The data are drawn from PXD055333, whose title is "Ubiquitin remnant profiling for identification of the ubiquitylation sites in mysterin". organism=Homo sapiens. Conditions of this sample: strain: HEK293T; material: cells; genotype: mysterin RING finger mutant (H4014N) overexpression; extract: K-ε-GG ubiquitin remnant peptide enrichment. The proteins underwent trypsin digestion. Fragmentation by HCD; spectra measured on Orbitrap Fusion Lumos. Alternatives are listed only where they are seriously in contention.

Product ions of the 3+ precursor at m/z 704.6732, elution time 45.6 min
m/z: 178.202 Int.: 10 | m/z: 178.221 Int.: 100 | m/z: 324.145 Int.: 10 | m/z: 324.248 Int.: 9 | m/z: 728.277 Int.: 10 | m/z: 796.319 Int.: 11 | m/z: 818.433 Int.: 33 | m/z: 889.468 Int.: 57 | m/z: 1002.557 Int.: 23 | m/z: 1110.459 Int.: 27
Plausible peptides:
* WHNQETGEQIAIK[+114.0429]QC[+57.0215]R 90%
PTMs: a diglycine remnant of ubiquitin on K13 and carbamidomethylation on C15
Elemental formula: C88H138N30O29S
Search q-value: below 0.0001
Protein: Inhibitor of nuclear factor kappa-B kinase subunit beta (IKBKB, O14920)
Taxon: Homo sapiens
Assigned peaks:
y5	818.433
y6	889.468
y7	1002.557
b2	324.145
b9	1110.459